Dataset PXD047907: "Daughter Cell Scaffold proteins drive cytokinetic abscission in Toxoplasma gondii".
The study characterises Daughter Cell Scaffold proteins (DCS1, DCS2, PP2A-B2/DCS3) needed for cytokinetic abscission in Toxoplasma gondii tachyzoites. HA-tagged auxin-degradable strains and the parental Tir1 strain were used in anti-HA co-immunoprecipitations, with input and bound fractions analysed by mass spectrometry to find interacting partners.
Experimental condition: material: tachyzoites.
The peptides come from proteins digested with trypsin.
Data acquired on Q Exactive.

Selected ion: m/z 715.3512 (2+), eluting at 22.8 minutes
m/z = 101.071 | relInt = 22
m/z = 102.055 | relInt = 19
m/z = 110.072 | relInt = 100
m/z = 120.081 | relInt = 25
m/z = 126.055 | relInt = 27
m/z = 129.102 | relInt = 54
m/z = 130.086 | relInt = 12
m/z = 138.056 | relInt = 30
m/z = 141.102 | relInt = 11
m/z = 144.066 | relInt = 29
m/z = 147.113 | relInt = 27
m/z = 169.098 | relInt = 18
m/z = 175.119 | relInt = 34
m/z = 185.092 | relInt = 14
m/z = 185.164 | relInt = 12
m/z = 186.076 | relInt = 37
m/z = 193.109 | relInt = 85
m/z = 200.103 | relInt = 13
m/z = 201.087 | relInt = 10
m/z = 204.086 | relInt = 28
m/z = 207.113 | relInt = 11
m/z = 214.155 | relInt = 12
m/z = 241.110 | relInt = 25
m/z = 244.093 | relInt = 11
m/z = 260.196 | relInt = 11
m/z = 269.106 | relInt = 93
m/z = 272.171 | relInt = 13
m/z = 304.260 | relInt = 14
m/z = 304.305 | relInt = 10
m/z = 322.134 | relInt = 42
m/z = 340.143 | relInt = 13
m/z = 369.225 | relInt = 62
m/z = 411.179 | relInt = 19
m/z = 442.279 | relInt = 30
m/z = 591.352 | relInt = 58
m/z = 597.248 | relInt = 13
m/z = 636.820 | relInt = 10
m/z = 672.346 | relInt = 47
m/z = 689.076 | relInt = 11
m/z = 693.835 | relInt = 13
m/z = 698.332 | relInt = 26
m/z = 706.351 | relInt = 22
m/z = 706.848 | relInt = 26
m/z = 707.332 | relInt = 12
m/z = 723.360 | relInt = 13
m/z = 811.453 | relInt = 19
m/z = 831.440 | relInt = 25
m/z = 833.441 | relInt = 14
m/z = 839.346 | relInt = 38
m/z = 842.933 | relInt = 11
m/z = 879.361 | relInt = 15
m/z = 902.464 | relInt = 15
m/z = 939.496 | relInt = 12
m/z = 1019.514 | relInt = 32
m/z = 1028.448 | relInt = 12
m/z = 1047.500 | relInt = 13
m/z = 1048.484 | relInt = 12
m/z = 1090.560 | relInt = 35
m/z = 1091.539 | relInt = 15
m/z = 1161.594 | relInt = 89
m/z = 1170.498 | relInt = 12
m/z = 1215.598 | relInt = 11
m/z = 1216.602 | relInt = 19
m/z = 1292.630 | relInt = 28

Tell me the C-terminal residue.
Lysine, K.

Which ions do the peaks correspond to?
147.11 y1 +K; 260.20 y2 +I; 591.35 y5 +PSF; 1019.51 y9; 1090.56 y10 +A; 1161.59 y11 +A; 1292.63 y12 +M; 269.11 b2 +HM; 340.14 b3 +A; 411.18 b4 +A; 597.25 b6 +GE; 839.35 b8 +NQ; 1170.50 b11 +PSF; 129.10 y1-H2O; 130.09 y1-NH3; 322.13 b3-H2O; 241.11 a2; 185.09 int. PS; 200.10 int. AAG; 244.09 int. EN; 101.07 imm Q; 102.06 imm E; 110.07 imm H; 120.08 imm F

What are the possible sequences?
HMAAGENQPSFIK
Est. probability: 0.99

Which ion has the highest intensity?
The signal at m/z 110.072 corresponds to imm H, namely the immonium ion of histidine.